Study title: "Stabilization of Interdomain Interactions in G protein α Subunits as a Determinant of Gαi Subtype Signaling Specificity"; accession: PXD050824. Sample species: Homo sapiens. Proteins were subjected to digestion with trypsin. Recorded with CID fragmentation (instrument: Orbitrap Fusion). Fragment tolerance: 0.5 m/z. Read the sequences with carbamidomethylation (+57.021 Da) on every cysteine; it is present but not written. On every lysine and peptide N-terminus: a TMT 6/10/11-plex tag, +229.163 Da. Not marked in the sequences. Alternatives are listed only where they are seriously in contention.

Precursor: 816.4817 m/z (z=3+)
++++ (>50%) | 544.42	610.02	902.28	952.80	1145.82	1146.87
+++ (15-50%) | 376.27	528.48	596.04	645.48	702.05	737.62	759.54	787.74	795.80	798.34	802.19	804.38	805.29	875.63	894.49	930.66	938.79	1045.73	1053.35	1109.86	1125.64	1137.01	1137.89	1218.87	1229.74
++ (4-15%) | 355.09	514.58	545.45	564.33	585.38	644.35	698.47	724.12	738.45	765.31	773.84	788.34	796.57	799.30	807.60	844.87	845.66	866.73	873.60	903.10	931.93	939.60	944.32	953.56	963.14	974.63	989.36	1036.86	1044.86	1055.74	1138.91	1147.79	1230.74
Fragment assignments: 376.27 -> y1, 528.48 -> b5^2+, 544.42 -> y3, 545.45 -> y3 13C, 585.38 -> b3, 610.02 -> b6^2+, 645.48 -> y4, 698.47 -> b4, 702.05 -> b8^2+, 737.62 -> b9^2+, 759.54 -> y5, 788.34 -> b10^2+, 873.60 -> y6, 875.63 -> y12^2+, 902.28 -> b12^2+, 952.80 -> b13^2+, 974.63 -> y7, 989.36 -> y14^2+, 1036.86 -> b15^2+, 1045.73 -> y8, 1053.35 -> y15^2+, 1055.74 -> b5, 1218.87 -> b6, 1229.74 -> y10, 1230.74 -> y10 13C
Ranking:
#1 LQNIKYPSATNNTPAK (prob. 0.99)
Modified residues: only the fixed ones
Molecular formula: C101[13C]12H186N25[15N]3O31
Precursor error: +3.3 ppm
Matched intensity: 49%
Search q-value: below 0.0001
Source protein: Gem-associated protein 5 (GEMIN5, Q8TEQ6)
Location: 1183-1198
Taxon: Homo sapiens
Precursor neutral mass: 2446.423 Da
Order not shown by the fragments: P7-S8, P14-A15